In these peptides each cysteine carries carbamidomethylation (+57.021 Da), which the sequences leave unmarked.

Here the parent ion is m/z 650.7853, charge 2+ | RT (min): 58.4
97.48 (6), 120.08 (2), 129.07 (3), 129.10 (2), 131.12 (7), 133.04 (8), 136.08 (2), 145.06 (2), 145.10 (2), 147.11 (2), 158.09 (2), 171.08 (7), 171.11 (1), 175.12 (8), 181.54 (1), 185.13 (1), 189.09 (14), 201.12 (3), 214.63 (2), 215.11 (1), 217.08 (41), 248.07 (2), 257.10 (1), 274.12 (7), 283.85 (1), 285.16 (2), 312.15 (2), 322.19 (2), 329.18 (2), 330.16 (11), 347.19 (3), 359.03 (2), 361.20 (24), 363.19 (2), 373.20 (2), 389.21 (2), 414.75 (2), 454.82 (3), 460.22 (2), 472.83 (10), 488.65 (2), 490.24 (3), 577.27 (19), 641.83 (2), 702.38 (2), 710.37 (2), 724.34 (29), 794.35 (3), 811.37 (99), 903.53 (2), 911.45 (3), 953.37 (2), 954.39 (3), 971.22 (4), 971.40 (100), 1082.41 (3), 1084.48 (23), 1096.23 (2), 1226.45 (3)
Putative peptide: TDLCSFSEWR, very high, 99%
PTMs: only the fixed ones
Elemental formula: C56H81N15O19S
Mass error: +0.5 ppm
Bonds covered: 8 of 9
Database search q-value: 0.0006
Residues the ladder does not order: T1-D2
Fragment assignments: 120.08 = immonium F; 133.04 = immonium C(cam); 158.09 = y1-NH3; 175.12 = y1; 189.09 = a2; 217.08 = b2; 248.07 = internal CS; 274.12 = internal LC; 312.15 = b3-H2O; 330.16 = b3; 361.20 = y2; 490.24 = y3; 577.27 = y4; 724.34 = y5; 794.35 = y6-NH3; 811.37 = y6; 971.40 = y7; 1084.48 = y8

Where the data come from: The biological material was derived from Paramecium tetraurelia. Digestion of the proteins employed trypsin. Instrument = timsTOF Pro 2.